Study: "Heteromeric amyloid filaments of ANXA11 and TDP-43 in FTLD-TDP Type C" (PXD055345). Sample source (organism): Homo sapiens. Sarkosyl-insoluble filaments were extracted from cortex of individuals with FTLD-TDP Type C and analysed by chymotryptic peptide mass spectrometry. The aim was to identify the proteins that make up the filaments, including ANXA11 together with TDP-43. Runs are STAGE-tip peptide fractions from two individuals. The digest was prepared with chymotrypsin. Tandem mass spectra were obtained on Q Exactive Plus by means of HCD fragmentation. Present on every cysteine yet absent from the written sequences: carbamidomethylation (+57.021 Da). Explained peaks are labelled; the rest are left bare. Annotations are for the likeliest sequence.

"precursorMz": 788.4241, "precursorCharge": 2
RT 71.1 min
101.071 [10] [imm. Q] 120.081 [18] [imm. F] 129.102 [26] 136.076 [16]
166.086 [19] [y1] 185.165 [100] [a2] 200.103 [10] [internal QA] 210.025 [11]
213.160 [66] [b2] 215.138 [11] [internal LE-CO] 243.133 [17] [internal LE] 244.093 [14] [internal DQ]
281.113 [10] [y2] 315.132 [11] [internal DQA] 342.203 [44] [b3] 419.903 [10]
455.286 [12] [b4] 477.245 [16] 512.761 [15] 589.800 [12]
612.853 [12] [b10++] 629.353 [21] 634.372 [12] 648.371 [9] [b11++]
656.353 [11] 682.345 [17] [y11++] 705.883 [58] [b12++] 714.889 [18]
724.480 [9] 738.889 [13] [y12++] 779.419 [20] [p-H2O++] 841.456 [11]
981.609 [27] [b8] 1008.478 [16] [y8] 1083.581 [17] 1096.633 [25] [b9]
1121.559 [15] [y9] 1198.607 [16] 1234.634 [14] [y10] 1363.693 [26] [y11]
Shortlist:
  VLEIIREKDQADF - 99%
Calculated mass: 1574.8304 Da
Mass error: +2.0 ppm
Backbone bonds with an ion: 10 of 12
Precursor neutral mass: 1574.834 Da
Stretches of unproven order: R6-K8